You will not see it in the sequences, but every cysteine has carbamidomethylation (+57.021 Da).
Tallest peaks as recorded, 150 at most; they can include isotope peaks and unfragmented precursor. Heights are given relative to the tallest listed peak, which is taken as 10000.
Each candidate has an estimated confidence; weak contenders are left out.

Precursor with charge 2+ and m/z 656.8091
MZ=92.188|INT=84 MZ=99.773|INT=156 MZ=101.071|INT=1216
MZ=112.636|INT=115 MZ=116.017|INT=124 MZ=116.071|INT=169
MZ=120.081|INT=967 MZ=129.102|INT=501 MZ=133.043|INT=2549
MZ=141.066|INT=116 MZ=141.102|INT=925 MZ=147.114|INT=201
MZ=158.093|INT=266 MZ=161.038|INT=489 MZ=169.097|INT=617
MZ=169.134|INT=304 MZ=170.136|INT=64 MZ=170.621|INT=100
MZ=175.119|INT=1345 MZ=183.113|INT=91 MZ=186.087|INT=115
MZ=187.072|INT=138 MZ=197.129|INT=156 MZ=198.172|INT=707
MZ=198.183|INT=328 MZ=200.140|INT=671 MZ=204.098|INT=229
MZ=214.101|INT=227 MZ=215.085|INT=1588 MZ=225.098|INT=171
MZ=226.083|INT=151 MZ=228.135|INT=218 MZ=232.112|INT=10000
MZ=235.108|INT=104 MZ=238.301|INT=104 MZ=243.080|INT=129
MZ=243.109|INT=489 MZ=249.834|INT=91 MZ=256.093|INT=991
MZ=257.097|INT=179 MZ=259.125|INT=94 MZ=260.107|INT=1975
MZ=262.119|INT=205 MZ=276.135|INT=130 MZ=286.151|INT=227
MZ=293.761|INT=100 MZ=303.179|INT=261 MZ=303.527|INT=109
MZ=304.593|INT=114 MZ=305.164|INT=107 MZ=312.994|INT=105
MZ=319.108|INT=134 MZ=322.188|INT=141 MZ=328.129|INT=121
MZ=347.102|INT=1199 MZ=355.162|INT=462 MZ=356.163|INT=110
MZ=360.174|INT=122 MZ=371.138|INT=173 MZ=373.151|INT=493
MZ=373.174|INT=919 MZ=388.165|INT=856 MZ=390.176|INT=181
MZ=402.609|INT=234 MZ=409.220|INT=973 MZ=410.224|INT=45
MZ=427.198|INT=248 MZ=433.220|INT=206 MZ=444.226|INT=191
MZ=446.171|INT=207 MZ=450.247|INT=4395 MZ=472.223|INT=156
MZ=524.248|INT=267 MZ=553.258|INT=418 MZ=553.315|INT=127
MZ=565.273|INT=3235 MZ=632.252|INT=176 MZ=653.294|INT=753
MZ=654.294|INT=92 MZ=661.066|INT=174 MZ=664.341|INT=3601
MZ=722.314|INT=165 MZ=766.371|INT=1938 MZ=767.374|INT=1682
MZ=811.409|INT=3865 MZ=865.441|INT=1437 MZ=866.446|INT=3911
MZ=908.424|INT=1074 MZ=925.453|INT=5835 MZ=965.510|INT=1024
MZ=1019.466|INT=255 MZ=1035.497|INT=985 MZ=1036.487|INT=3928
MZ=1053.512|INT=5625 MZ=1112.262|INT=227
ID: CVQNFVDFQR 0.99
Mods: only the fixed ones
Molecular formula: C57H85N17O17S
Calculated monoisotopic mass: 1311.6030 Da
Precursor mass error: +0.5 ppm
Share of listed intensity explained: 66%
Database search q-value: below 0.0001
Source protein: Putative cytochrome C oxidase polypeptide vib (C4Q820)
Location: 41-50
Measured neutral mass: 1311.604 Da
Ions assigned: 101.071 = immonium Q | 120.081 = immonium F | 133.043 = a1 | 158.093 = y1-NH3 | 175.119 = y1 | 200.140 = int. VQ-CO | 228.135 = int. VQ | 232.112 = a2 | 243.109 = int. QN | 260.107 = b2 | 262.119 = int. NF | 276.135 = int. FQ | 286.151 = y2-NH3 | 303.179 = y2 | 360.174 = a3 | 371.138 = b3-NH3 | 388.165 = b3 | 390.176 = int. QNF | 433.220 = y3-NH3 | 450.247 = y3 | 565.273 = y4 | 632.252 = b5-NH3 | 664.341 = y5 | 811.409 = y6 | 908.424 = y7-NH3 | 925.453 = y7 | 1035.497 = y8-H2O | 1036.487 = y8-NH3 | 1053.512 = y8

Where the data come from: The origin of the sample is Schistosoma mansoni. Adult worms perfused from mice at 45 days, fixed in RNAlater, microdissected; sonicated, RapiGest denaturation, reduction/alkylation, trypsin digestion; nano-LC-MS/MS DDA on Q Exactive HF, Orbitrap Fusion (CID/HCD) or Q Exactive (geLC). Sample conditions: material: esophageal fragment; time: adult, 45 days after mouse infection. The sample was digested using trypsin.